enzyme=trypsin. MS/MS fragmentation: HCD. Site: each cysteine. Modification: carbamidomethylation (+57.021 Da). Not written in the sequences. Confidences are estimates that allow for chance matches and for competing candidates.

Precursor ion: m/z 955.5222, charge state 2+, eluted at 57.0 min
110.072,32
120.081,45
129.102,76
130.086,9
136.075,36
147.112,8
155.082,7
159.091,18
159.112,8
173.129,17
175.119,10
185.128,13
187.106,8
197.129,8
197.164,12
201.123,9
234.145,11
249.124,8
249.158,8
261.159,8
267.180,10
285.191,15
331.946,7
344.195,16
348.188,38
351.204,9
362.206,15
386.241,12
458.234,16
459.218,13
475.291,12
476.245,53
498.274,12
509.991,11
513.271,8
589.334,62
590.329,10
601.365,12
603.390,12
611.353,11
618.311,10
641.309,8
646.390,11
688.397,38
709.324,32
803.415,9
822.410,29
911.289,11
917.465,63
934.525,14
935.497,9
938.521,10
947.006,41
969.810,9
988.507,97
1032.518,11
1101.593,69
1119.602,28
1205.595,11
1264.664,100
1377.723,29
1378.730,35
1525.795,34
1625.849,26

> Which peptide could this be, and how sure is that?
1) [Carbamyl]-KLTFLYLANDVIQNSK	very strong, 98%

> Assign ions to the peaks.
1264.664 is y11, 988.507 is y9, 129.102 is y1-H2O, 1101.593 is y10, 917.465 is y8, 589.334 is y5, 476.245 is y4, 120.081 is imm. F, 947.006 is p-NH3 2+, 348.188 is y3, 688.397 is y6, 136.075 is imm. Y, 1378.730 is y12 isotope, 1377.723 is y12, 1625.849 is y14, 458.234 is y4-H2O, 344.195 is int LTF-H2O, 362.206 is int LTF, 285.191 is b2, 459.218 is y4-NH3, 185.128 is int LA, 475.291 is int LTFL, 386.241 is b3, 234.145 is y2, 646.390 is b5, 267.180 is b2-H2O, 803.415 is y7, 130.086 is y1-NH3, 261.159 is int FL, 147.112 is y1, 249.124 is int TF

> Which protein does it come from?
Regulation of nuclear pre-mRNA domain-containing protein 1B (RPRD1B, Q9NQG5), residues 56 to 71; number of other genes with the same peptide: 1.

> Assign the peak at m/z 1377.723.
Identity of m/z 1377.723: y12 - the last 12 residues (LYLANDVIQNSK), charge 1+.

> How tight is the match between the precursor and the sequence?
Taking 955.5227 as the calculated m/z, the error equals -0.6 ppm.